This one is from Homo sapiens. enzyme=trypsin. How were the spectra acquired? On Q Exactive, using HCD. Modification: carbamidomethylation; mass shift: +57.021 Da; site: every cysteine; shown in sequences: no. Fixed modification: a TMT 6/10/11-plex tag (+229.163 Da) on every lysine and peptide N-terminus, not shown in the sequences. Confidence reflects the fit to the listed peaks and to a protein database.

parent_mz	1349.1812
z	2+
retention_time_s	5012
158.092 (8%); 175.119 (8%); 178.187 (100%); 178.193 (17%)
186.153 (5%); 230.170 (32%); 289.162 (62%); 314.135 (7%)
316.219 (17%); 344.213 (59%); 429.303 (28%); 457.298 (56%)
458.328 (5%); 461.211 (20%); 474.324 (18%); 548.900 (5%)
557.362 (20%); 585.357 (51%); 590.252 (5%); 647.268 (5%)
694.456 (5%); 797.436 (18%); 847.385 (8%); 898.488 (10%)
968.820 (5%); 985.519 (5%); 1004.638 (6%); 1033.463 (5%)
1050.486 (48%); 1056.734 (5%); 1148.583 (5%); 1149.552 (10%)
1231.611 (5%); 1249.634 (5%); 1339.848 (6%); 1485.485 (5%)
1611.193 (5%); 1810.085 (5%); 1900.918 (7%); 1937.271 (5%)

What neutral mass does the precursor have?
The value is 2696.348 Da, the product of (m/z − 1.00728) and 2.

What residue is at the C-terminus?
Arginine [R].

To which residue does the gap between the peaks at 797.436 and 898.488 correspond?
The two peaks differ by 101.052; this matches threonine (T), residue mass 101.048.

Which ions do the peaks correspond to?
y3: 289.16
b1: 344.21
b2: 457.30
b3: 585.36
y10: 1050.49
tag ion: 230.17
a2: 429.30
a3: 557.36
y5: 461.21
b5: 797.44
a1: 316.22
b6: 898.49
y11: 1149.55
y1: 175.12
y1-NH3: 158.09
int(PDT): 314.14
y18: 1900.92
b9-H2O: 1231.61
b7: 985.52
y10-NH3: 1033.46
y6: 590.25
b8: 1148.58
b9: 1249.63

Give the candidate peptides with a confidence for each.
NLQPDTSYTVTVVPVYTEGDGGR, probability 99%

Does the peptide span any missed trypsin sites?
Zero missed sites.

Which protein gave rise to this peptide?
Collagen alpha-1(XII) chain (COL12A1, Q99715), residues 1902 to 1924.

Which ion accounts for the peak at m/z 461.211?
m/z 461.211, ion y5, the last 5 residues (GDGGR), charge 1+.

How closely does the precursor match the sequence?
The expected m/z is 1349.1821, making the error -0.7 ppm.